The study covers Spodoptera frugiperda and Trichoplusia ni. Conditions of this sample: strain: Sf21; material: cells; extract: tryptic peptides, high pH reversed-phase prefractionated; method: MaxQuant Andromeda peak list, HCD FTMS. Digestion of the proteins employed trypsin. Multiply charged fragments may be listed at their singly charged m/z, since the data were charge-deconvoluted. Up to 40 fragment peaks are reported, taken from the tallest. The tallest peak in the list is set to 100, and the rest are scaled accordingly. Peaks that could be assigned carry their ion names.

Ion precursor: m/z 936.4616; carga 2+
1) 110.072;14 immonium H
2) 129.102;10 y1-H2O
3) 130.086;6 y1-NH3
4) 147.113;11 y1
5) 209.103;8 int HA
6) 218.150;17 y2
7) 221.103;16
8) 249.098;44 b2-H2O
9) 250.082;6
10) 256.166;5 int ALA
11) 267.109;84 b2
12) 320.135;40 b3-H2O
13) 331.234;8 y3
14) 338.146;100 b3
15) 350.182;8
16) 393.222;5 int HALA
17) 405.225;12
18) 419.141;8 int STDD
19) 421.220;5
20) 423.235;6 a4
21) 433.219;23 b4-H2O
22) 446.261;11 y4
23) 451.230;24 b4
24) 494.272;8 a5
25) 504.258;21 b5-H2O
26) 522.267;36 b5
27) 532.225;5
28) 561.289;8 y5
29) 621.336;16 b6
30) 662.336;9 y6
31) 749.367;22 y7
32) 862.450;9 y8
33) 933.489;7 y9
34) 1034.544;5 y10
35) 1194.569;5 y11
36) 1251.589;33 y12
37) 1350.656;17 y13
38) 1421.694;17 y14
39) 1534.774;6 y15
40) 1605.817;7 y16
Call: EHALAVGC(cam)TALSTDDIAK
Assignment confidence: almost certain
Precursor mass error: -0.4 ppm
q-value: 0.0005
Neutral mass: 1870.909 Da